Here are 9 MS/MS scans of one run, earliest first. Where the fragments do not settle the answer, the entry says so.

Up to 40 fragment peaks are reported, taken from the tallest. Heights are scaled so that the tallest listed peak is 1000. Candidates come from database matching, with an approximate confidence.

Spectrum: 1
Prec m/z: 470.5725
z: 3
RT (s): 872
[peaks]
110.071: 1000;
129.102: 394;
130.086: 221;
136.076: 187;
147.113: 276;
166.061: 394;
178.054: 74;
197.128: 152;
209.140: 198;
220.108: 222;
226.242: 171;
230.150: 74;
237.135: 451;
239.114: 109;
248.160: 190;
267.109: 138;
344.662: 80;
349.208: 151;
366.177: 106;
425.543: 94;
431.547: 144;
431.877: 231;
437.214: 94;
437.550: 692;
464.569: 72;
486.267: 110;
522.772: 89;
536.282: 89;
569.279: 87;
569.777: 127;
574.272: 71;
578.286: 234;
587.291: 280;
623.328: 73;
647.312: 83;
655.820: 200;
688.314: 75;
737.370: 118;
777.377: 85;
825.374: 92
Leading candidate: VHEGLHNHHTTK [very high, 99%]
Matched peaks:
110.071: H immonium
129.102: y1-H2O+
130.086: y1-NH3+
147.113: y1+
209.140: a2+
230.150: y2-H2O+
237.135: b2+
239.114: internal-HT
248.160: y2+
267.109: internal-HE
349.208: y3+
366.177: b3+
437.214: internal-HEGL
437.550: y11+++
464.569: parent-H2O+++
486.267: y4+
522.772: y9++
536.282: b5+
578.286: y10-H2O++
587.291: y10++
623.328: y5+
647.312: y11-NH3++
655.820: y11++
737.370: y6+

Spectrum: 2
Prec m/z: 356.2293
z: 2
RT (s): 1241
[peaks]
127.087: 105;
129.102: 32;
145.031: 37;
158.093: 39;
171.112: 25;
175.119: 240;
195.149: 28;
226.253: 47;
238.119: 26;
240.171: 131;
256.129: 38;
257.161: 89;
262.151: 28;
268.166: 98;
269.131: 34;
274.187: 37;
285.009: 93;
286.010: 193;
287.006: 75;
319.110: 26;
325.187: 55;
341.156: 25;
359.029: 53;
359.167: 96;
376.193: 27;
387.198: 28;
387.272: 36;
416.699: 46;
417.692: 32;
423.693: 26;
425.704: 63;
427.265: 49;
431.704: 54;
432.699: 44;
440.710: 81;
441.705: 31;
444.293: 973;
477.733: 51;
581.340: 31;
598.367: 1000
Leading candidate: LGPGLRV [high, 95%]
Matched peaks:
171.112: b2+
240.171: a3+
257.161: y2-NH3+
268.166: b3+
274.187: y2+
325.187: b4+
387.272: y3+
427.265: y4-NH3+
444.293: y4+
581.340: y6-NH3+
598.367: y6+

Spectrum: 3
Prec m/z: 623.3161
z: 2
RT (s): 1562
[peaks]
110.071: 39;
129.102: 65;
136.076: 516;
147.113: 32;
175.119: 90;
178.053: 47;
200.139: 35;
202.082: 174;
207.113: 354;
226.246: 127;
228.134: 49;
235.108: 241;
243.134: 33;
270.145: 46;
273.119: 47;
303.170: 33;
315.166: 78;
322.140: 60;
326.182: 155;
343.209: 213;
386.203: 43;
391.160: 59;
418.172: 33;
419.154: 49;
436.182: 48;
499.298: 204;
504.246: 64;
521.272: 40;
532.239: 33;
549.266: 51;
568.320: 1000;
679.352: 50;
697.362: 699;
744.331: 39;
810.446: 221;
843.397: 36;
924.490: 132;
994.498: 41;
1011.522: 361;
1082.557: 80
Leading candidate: YASNLES[-18.0106]GVPAR [high, 90%]
Matched peaks:
136.076: Y immonium
175.119: y1+
200.139: internal-NL-CO
202.082: internal-SN
207.113: a2+
228.134: internal-NL
235.108: b2+
243.134: internal-LE
273.119: internal-ASN
315.166: internal-SNL
322.140: b3+
326.182: y3-NH3+
343.209: y3+
386.203: internal-ASNL
418.172: b4-H2O+
419.154: b4-NH3+
436.182: b4+
499.298: y5+
521.272: a5+
532.239: b5-NH3+
549.266: b5+
568.320: y6+
679.352: y7-H2O+
697.362: y7+
810.446: y8+
924.490: y9+
994.498: y10-NH3+
1011.522: y10+
1082.557: y11+

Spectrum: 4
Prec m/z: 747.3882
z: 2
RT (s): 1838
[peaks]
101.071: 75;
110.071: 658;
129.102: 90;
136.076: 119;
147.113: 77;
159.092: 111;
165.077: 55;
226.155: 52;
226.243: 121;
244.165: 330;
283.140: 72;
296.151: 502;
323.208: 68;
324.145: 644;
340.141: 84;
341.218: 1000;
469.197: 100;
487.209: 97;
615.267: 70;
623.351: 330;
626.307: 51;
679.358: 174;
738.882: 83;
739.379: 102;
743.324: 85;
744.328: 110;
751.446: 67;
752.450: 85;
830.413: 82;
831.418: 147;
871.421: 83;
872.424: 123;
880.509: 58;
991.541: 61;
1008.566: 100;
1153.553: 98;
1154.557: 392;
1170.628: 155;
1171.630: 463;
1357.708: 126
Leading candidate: HWYQQKPGQPPK [very high, 99%]
Matched peaks:
101.071: Q immonium
110.071: H immonium
129.102: y1-H2O+
136.076: Y immonium
147.113: y1+
159.092: W immonium
226.155: y2-H2O+
244.165: y2+
283.140: internal-PGQ
296.151: a2+
323.208: y3-H2O+
324.145: b2+
341.218: y3+
469.197: b3-H2O+
487.209: b3+
615.267: b4+
623.351: y6+
743.324: b5+
751.446: y7+
871.421: b6+
1153.553: b9+
1170.628: y10+

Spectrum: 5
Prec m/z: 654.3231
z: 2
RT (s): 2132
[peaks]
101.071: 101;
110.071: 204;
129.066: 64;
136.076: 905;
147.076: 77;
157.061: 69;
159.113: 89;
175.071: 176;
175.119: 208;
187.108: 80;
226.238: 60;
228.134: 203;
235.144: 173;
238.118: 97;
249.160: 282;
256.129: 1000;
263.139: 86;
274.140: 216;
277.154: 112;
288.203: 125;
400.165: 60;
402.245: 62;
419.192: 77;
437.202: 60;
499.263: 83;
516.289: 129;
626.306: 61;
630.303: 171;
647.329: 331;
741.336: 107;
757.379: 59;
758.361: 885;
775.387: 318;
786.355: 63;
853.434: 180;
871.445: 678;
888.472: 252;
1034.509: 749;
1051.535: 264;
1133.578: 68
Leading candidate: SSVYLQ[-17.0265]MNNLR [moderate, 70%]
Matched peaks:
136.076: Y immonium
147.076: a2+
157.061: b2-H2O+
159.113: internal-SV-CO
175.071: b2+
175.119: y1+
187.108: internal-SV
228.134: internal-NL
235.144: internal-VY-CO
249.160: internal-YL-CO
256.129: b3-H2O+
263.139: internal-VY
274.140: b3+
277.154: internal-YL
288.203: y2+
402.245: y3+
419.192: b4-H2O+
437.202: b4+
499.263: y4-NH3+
516.289: y4+
630.303: y5-NH3+
647.329: y5+
741.336: y6-NH3+
758.361: y6+
871.445: y7+
1034.509: y8+
1133.578: y9+

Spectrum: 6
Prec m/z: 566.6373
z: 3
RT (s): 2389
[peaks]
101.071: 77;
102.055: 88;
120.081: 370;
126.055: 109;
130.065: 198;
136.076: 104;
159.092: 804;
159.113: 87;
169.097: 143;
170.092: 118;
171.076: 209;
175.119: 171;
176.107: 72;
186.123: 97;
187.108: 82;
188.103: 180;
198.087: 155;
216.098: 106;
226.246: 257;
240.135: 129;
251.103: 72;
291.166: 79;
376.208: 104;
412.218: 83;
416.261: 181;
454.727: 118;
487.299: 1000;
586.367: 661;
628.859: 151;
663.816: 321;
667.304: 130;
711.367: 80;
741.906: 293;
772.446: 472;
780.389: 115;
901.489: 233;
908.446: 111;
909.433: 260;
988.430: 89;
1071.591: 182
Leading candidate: KESYSALMRELELK at M+1 [low, 50%]
Matched peaks:
102.055: E immonium
136.076: Y immonium
240.135: b2-H2O+
711.367: y12-H2O++
901.489: y7-NH3+

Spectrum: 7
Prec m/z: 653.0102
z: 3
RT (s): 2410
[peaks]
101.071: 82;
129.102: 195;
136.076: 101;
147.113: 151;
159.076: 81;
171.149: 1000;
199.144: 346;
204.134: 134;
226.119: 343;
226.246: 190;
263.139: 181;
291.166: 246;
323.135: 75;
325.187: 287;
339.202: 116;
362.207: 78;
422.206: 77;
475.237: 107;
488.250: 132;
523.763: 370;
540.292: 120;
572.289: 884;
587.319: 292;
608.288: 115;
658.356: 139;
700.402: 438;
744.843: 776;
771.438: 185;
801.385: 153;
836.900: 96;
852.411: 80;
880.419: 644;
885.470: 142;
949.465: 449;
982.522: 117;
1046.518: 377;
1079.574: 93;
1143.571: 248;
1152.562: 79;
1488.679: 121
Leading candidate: [+43.0058]-APQVYVLPPPAEEM[+15.9949]TKK [very low, 30%]
Matched peaks:
101.071: Q immonium
129.102: y1-H2O+
136.076: Y immonium
147.113: y1+
323.135: b3-NH3+
325.187: internal-PQV
362.207: internal-VYV
422.206: b4-NH3+
475.237: y8++
488.250: internal-PQVY
523.763: y9++
540.292: y10-CH4SO++
572.289: y10++
587.319: internal-PQVYV
700.402: internal-PQVYVL
852.411: y7+
885.470: y8-CH4SO+
949.465: y8+
982.522: y9-CH4SO+
1046.518: y9+
1079.574: y10-CH4SO+
1143.571: y10+

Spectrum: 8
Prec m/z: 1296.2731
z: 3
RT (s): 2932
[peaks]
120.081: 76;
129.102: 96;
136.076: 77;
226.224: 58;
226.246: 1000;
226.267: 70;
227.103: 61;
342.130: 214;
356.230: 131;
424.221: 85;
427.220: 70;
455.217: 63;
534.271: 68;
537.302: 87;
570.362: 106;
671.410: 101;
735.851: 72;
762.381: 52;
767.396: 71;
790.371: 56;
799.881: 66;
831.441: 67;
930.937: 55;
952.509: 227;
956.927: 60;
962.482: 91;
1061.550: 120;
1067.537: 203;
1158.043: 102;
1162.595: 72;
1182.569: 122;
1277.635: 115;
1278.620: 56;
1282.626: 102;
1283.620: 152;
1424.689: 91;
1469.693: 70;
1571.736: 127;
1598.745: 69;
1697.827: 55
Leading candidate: KQVTLTC[+57.0215]MVTDFM[+15.9949]PEDIYVEWTNN[+0.9840]GKTELNYK at M+2 [high, 90%]
Matched peaks:
120.081: b2-H2O++
129.102: y1-H2O+
136.076: Y immonium
227.103: internal-PE
342.130: internal-PED
356.230: b3+
424.221: y3+
455.217: internal-PEDI
534.271: y9++
537.302: y4+
570.362: b5+
671.410: b6+
767.396: y6+
790.371: y13-H2O++
831.441: b7+
952.509: y8+
956.927: b16++
962.482: b8+
1061.550: b9+
1067.537: y9+
1162.595: b10+
1277.635: b11+
1282.626: y11+
1283.620: y11+ isotope
1424.689: b12+
1571.736: b13+

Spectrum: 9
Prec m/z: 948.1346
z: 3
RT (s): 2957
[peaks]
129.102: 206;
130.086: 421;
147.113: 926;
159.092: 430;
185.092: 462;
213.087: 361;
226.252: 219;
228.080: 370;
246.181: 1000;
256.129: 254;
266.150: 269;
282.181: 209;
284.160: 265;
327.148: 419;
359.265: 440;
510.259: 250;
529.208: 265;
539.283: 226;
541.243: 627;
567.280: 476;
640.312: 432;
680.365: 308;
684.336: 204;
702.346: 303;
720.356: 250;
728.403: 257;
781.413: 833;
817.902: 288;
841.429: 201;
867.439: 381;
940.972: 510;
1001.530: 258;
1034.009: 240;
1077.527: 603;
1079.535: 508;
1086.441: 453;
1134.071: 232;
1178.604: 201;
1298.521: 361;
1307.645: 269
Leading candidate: TTAPSVYPLAPVC[+57.0215]GDTTGSSVTLGC[+47.9847]LVK [low, 40%]
Matched peaks:
129.102: y1-H2O+
130.086: y1-NH3+
147.113: y1+
185.092: b2-H2O+
246.181: y2+
256.129: b3-H2O+
266.150: internal-PSV-H2O
282.181: internal-PLA
284.160: internal-PSV
359.265: y3+
510.259: y4+
529.208: internal-PVC[+57.0215]GD
539.283: b6-H2O+
567.280: y5+
680.365: y6+
702.346: b7-H2O+
720.356: b7+
781.413: y7+
1001.530: b10+

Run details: Species sampled: Homo sapiens. Proteolysis was carried out with trypsin. The measurements used Orbitrap Exploris 480 as the mass spectrometer and HCD for fragmentation.